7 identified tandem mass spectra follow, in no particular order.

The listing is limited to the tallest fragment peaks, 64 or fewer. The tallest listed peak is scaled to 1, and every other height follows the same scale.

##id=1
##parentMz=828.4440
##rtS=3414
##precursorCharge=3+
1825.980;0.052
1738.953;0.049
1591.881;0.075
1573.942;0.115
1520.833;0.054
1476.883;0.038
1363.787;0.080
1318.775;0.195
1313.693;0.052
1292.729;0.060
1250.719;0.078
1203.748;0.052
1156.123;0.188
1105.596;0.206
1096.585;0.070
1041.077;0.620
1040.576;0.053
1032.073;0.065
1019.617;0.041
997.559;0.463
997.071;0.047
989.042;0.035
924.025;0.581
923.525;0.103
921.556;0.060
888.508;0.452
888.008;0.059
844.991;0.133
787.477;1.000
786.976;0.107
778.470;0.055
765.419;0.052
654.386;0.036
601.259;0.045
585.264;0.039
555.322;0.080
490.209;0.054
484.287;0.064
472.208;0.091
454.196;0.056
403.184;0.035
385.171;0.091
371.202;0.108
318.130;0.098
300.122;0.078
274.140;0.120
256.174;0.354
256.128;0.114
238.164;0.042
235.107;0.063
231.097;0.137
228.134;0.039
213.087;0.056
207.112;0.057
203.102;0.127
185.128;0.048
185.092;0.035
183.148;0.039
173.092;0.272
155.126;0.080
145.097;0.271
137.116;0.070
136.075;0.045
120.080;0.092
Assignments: 155.126 y1 +K(+8.01); 256.174 y2 +T; 371.202 y3 +D; 484.287 y4 +L; 555.322 y5 +A; 654.386 y6 +V; 921.556 y9 +PVA; 1250.719 y11 +YR(+10.01); 1363.787 y12 +L; 1476.883 y13 +I; 1573.942 y14 +P; 787.477 y14(2+); 844.991 y15(2+) +D; 888.508 y16(2+) +S; 924.025 y17(2+) +A; 997.559 y18(2+) +F; 1041.077 y19(2+) +S; 1105.596 y20(2+) +E; 1156.123 y21(2+) +T; 173.092 b2 +TA; 274.140 b3 +T; 403.184 b4 +E; 490.209 b5 +S; 137.116 y1-18; 238.164 y2-18; 778.470 y14-18(2+); 989.042 y18-17(2+); 1032.073 y19-18(2+); 1096.585 y20-18(2+); 256.128 b3-18; 385.171 b4-18; 472.208 b5-18; 145.097 a2; 185.092 int(DP-28); 185.128 int(AL); 203.102 int(TE-28); 207.112 int(SF-28); 213.087 int(DP); 231.097 int(TE); 235.107 int(SF); 300.122 int(SDP); 318.130 int(TES); 120.080 imm F; 136.075 imm Y
Rank 1: TATESFASDPILYR(+10.01)PVAVALDTK(+8.01)
Confidence: 99%

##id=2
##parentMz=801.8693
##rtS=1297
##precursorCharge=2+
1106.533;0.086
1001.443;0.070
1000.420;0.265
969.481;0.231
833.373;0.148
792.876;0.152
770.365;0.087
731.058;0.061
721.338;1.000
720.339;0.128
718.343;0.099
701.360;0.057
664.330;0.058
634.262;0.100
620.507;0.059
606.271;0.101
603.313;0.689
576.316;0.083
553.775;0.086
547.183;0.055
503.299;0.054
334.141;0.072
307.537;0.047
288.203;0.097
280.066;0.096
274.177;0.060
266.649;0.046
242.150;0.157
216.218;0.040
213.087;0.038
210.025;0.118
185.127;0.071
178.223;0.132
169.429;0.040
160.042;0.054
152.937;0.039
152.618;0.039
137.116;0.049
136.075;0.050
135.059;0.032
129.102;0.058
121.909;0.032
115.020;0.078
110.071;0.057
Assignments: 185.127 y1 +R(+10.01); 603.313 y5; 718.343 y6 +D; 833.373 y7 +D; 969.481 y8 +K(+8.01); 1106.533 y9 +H; 553.775 y9(2+); 334.141 b3 +FGE; 634.262 b5 +YH; 770.365 b6 +K(+8.01); 1000.420 b8 +DD; 606.271 a5; 792.876 prec-18(2+); 213.087 int(DP); 274.177 int(HK(+8.01)); 110.071 imm H; 136.075 imm Y
Rank 1: FGEYHK(+8.01)DDPSSFR(+10.01)
Confidence: 99%

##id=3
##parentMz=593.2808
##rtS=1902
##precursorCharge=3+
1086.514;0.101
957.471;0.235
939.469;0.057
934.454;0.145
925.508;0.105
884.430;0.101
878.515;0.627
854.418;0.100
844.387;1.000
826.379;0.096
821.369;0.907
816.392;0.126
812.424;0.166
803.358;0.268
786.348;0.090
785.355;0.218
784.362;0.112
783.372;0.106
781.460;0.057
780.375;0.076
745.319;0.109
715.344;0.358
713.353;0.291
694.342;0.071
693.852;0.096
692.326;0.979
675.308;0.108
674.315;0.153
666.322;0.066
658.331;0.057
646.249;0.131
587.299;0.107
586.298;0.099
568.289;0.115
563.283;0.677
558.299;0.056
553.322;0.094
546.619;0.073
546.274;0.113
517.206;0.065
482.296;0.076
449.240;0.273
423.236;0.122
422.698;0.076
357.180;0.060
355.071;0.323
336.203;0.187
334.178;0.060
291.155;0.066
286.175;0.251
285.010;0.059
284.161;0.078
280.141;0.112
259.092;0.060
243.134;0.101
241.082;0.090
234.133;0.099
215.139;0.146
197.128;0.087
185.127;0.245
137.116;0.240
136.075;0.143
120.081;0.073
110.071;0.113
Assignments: 185.127 y1 +R(+10.01); 286.175 y2 +T; 449.240 y3 +Y; 563.283 y4 +N; 692.326 y5 +E; 821.369 y6 +E; 934.454 y7 +L; 336.203 b3 +VVH; 423.236 b4 +S; 586.298 b5 +Y; 715.344 b6 +E; 844.387 b7 +E; 422.698 b7(2+); 957.471 b8 +L; 1086.514 b9 +E; 674.315 y5-18; 803.358 y6-18; 568.289 b5-18; 826.379 b7-18; 939.469 b8-18; 816.392 a7; 215.139 int(EL-28); 241.082 int(EE-18); 243.134 int(EL); 259.092 int(EE); 517.206 int(HSYE); 110.071 imm H; 136.075 imm Y
Rank 1: VVHSYEELEENYTR(+10.01)
Confidence: 99%

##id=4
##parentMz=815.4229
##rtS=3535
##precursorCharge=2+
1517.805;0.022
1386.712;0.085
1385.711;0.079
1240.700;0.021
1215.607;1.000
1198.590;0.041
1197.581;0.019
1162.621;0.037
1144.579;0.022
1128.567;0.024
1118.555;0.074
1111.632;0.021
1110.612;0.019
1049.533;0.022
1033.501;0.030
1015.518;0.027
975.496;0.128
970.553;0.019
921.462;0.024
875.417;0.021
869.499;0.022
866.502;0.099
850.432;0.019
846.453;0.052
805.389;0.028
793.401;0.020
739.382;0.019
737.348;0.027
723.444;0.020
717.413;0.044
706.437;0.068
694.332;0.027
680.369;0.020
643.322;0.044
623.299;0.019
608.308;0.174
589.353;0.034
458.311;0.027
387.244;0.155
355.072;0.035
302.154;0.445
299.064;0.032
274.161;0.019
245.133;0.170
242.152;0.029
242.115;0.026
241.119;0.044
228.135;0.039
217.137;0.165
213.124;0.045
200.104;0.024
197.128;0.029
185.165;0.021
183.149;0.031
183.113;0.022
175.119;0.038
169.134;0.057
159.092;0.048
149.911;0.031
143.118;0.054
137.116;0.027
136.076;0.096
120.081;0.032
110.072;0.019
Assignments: 175.119 y1 +R; 458.311 y4 +GLL; 589.353 y5 +M; 717.413 y6 +Q; 846.453 y7 +E; 975.496 y8 +E; 1118.555 y9 +E(+14.02); 1215.607 y10 +P; 608.308 y10(2+); 1385.711 y12 +GI; 245.133 b2 +IM; 302.154 b3 +G; 1198.590 y10-17; 217.137 a2; 274.161 a3; 213.124 int(PE(+14.02)-28); 241.119 int(PE(+14.02)); 1386.712 y12+i
Rank 1: IMGIPE(+14.02)EEQMGLLR
Confidence: 90%

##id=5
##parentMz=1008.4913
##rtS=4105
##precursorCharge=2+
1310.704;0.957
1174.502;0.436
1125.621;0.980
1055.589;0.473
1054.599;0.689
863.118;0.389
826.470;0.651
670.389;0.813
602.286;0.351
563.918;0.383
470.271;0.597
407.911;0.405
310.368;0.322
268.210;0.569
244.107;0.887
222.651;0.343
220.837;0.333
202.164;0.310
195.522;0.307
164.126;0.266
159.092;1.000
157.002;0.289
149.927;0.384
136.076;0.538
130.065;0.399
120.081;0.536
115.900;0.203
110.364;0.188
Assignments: 268.210 y2 +LK(+8.01); 470.271 y4 +SD; 670.389 y6 +SI; 826.470 y8 +GV; 1054.599 y10 +LD; 1125.621 y11 +A; 1310.704 y13 +GQ; 244.107 b2 +GW; 120.081 imm F; 159.092 imm W
Rank 1: GWFDAEGQALDGVSISDLK(+8.01)
Confidence: 90%

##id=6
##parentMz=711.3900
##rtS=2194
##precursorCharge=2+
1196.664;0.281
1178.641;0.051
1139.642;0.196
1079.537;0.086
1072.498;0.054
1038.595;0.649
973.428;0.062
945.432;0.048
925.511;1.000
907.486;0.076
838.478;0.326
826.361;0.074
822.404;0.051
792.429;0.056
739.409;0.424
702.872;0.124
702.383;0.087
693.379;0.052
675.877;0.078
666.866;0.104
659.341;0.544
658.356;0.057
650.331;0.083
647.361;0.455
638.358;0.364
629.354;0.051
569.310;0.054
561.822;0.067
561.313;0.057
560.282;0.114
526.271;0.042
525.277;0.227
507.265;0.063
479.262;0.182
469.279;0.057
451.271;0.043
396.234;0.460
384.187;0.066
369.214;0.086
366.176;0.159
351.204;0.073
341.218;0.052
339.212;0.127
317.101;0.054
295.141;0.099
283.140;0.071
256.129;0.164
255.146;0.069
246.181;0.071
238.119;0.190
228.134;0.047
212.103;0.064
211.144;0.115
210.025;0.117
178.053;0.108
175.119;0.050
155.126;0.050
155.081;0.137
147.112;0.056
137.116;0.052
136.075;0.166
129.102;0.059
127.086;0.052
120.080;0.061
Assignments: 155.126 y1 +K(+8.01); 339.212 y3 +PS; 396.234 y4 +G; 525.277 y5 +E; 638.358 y6 +I; 739.409 y7 +T; 838.478 y8 +V; 925.511 y9 +S; 1038.595 y10 +L; 1139.642 y11 +T; 1196.664 y12 +G; 647.361 y13(2+) +P; 675.877 y14(2+) +G; 283.140 b4; 384.187 b5 +T; 137.116 y1-18; 507.265 y5-18; 666.866 y14-18(2+); 366.176 b5-18; 479.262 b6-18; 255.146 a4; 702.383 prec-18(2+); 702.872 prec-17(2+); 127.086 int(GP-28); 155.081 int(GP); 212.103 int(GPG); 238.119 int(PGT-18); 256.129 int(PGT); 369.214 int(PGTL)
Rank 1: AGPGTLSVTIEGPSK(+8.01)
Confidence: 99%

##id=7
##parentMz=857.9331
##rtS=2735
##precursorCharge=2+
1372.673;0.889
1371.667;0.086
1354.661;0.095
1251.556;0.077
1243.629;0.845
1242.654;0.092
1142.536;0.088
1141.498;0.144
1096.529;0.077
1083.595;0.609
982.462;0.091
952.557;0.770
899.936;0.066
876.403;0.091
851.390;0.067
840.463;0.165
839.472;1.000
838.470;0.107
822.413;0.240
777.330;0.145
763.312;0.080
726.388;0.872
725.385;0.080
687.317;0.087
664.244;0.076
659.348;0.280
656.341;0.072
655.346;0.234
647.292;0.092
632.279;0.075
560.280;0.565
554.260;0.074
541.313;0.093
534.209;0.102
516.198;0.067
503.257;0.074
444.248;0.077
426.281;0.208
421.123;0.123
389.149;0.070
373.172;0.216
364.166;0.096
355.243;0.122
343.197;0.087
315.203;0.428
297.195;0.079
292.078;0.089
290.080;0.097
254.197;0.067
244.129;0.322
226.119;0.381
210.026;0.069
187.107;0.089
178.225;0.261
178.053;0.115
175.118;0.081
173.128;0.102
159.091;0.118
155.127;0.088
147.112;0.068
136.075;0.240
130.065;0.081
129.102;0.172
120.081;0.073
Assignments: 155.127 y1 +K(+8.01); 254.197 y2 +V; 355.243 y3 +T; 426.281 y4 +A; 541.313 y5 +D; 655.346 y6 +N; 726.388 y7 +A; 839.472 y8 +I; 952.557 y9 +I; 1083.595 y10 +M; 1243.629 y11 +C(+57.02); 1372.673 y12 +E; 187.107 b2 +VS; 244.129 b3 +G; 343.197 b4 +V; 632.279 b6 +EC(+57.02); 763.312 b7 +M; 876.403 b8 +I; 1354.661 y12-18; 226.119 b3-18; 315.203 a4; 290.080 int(EC(+57.02)); 292.078 int(C(+57.02)M); 373.172 int(SGVE); 389.149 int(VEC(+57.02)); 421.123 int(EC(+57.02)M); 534.209 int(EC(+57.02)MI)
Rank 1: VSGVEC(+57.02)MIIANDATVK(+8.01)
Confidence: 99%

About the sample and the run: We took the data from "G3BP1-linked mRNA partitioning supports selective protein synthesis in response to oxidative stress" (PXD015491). The biological material was derived from Homo sapiens. Sample conditions: strain: PC-3; material: cells; extract: streptavidin pull-down of APEX-biotinylated proteins; silac mix: light empty-vector APEX control and heavy APEX-G3BP1. The digesting enzyme was trypsin. The spectra come from Orbitrap Fusion Lumos, and fragmentation was by HCD.